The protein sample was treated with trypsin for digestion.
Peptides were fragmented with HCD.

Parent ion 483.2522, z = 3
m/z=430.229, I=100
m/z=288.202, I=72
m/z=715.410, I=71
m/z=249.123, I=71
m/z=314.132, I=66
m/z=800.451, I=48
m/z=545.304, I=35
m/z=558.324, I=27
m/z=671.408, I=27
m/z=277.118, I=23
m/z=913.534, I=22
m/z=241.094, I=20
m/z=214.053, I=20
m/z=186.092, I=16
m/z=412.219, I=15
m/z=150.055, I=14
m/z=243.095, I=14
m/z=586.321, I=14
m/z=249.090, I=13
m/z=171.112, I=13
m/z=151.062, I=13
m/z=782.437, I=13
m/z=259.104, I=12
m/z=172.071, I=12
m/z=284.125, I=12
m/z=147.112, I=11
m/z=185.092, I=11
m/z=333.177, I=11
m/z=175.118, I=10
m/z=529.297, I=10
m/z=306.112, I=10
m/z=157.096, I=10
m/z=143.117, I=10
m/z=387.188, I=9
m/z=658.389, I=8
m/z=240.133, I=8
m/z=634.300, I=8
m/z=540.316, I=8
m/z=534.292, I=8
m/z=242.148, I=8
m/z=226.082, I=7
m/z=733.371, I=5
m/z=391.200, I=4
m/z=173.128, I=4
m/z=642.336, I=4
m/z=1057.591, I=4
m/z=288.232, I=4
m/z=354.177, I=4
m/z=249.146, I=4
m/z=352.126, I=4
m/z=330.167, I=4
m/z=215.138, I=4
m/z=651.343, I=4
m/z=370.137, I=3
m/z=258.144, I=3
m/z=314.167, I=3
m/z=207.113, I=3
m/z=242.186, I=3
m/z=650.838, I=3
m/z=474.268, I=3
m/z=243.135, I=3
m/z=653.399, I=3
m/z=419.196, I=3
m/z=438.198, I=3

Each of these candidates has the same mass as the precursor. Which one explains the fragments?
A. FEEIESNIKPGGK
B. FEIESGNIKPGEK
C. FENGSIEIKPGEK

Best fit: C

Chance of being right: 99%
Annotated peaks:
147.11 → y1
172.07 → internal NG
215.14 → internal IE-CO
242.19 → internal IK
243.14 → internal IE
249.12 → a2
258.14 → y2-H2O
259.10 → b2-H2O
277.12 → b2
284.13 → internal PGE
330.17 → internal SIE
333.18 → y3
387.19 → internal GSIE
412.22 → y4-H2O
430.23 → y4
529.30 → y10++
540.32 → y5-H2O
558.32 → y5
586.32 → y11++
650.84 → y12++
651.34 → y12++ M+1
653.40 → y6-H2O
671.41 → y6
782.44 → y7-H2O
800.45 → y7
913.53 → y8
1057.59 → y10